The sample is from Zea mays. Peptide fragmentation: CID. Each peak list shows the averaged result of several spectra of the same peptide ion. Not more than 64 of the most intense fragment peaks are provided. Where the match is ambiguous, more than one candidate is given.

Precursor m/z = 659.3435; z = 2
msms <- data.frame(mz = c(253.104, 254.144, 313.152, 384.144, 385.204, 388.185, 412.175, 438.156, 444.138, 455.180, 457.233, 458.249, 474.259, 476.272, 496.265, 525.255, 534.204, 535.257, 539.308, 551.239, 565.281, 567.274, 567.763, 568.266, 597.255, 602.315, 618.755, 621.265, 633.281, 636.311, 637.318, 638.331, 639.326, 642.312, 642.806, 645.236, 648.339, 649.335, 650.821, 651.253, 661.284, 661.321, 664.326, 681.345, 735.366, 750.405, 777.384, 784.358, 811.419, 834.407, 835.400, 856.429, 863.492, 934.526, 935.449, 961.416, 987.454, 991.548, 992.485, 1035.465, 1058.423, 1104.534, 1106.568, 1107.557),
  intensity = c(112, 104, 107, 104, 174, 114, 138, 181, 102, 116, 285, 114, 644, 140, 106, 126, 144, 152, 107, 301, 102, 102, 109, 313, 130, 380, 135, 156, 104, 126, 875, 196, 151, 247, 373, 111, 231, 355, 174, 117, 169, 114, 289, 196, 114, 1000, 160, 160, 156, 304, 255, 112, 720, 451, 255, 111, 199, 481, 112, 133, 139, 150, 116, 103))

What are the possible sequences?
{"NPDGALLYPTTR": 0.99}

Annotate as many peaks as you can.
384.144: b4 | 438.156: b5-NH3 | 455.180: b5 | 457.233: y4-NH3 | 474.259: y4 | 496.265: y9^2 | 551.239: b6-NH3 | 568.266: b6 | 602.315: y11^2 | 637.318: y5 | 638.331: y5 13C | 639.326: y5 13C2 | 650.821: precursor-NH3^2 | 664.326: b7-NH3 | 681.345: b7 | 750.405: y6 | 863.492: y7 | 934.526: y8 | 991.548: y9 | 1106.568: y10 | 1107.557: y10 13C

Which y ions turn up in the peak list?
y4, y5, y6, y7, y8, y9, y10 and y11.

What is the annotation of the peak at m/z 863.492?
Identity of m/z 863.492: y7 - the last 7 residues (LLYPTTR), charge 1+.